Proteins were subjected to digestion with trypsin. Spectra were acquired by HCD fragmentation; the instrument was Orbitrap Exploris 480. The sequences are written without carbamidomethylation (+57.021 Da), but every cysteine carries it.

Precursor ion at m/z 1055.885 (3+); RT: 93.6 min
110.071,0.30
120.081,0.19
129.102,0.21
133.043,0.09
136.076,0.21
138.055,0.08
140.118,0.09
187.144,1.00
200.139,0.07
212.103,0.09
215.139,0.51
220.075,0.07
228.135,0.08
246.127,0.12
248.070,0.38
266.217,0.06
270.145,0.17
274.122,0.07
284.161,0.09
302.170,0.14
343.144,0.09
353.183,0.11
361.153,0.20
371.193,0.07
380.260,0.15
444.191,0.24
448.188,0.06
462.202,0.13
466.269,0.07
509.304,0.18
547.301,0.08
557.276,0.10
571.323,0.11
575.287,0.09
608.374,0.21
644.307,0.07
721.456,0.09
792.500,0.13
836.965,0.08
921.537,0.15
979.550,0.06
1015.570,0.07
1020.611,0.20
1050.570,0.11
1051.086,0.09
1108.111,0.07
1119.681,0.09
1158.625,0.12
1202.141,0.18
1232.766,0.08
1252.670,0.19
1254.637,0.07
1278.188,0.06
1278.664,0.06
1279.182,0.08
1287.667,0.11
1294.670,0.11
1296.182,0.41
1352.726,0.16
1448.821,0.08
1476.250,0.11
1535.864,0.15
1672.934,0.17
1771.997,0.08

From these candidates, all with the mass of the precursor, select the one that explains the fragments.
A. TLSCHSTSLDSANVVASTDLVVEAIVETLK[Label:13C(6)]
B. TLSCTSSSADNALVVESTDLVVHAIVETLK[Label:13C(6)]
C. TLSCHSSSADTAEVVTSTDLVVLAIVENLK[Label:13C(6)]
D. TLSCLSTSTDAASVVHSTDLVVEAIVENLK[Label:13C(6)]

TLSCLSTSTDAASVVHSTDLVVEAIVENLK[Label:13C(6)], option D. Number of matched b and y ions: 6 for A, 6 for B, 11 for C and 27 for D.

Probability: 0.99
Peak identities: y2 = 266.22, y3 = 380.26, y4 = 509.30, y5 = 608.37, y6 = 721.46, y7 = 792.50, y8 = 921.54, y9 = 1020.61, y10 = 1119.68, y11 = 1232.77, y13 = 1448.82, y14 = 1535.86, y15 = 1672.93, y15 2+ = 836.97, y16 = 1772.00, y18 2+ = 979.55, y21 2+ = 1108.11, y22 2+ = 1158.63, y23 2+ = 1202.14, y24 2+ = 1252.67, y25 2+ = 1296.18, y26 2+ = 1352.73, y28 2+ = 1476.25, b2 = 215.14, b3 = 302.17, b4 = 462.20, b5 = 575.29, y25-NH3 2+ = 1287.67, b3-H2O = 284.16, b4-H2O = 444.19, b5-H2O = 557.28, b6-H2O = 644.31, a2 = 187.14, int NL-CO = 200.14, int SC-CO = 220.08, int NL = 228.14, int CL-CO = 246.13, int SC = 248.07, int CL = 274.12, int LSC-H2O = 343.14, int LSC = 361.15, int SCLS = 448.19, immonium H = 110.07, immonium C(cam) = 133.04